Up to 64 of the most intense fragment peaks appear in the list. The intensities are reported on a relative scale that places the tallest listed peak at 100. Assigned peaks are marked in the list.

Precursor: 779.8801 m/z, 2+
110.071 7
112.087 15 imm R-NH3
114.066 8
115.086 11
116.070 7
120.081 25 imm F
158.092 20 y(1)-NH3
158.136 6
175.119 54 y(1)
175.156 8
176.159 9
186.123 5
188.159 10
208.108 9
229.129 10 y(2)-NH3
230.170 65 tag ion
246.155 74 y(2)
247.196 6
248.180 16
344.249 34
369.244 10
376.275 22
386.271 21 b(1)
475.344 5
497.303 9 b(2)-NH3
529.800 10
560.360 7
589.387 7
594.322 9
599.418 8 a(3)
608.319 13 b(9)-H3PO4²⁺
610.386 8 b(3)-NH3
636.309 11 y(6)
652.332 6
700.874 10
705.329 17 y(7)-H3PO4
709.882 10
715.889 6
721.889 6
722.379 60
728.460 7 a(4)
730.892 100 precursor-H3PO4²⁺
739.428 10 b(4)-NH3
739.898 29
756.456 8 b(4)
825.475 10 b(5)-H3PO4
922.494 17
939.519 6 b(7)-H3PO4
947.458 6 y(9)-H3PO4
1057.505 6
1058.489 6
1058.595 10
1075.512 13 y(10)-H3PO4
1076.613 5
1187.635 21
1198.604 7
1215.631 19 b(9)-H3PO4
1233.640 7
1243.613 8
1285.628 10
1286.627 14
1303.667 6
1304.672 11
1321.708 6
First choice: (tmt)-RQLES(ph)GGFEAR, probability 99%
Modifications: a TMT 6/10/11-plex tag on the N-terminus and phosphorylation on S5
Molecular formula: C60[13C]4H105N19[15N]O23P
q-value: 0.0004
From protein: Exocyst complex component 8 (EXOC8, Q8IYI6)
Protein positions: 15-25
Taxon: Homo sapiens

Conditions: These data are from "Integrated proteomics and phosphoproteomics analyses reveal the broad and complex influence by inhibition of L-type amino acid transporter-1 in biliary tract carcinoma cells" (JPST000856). Taxonomy: Homo sapiens. Digestion enzyme: trypsin. Instrument used: Q Exactive.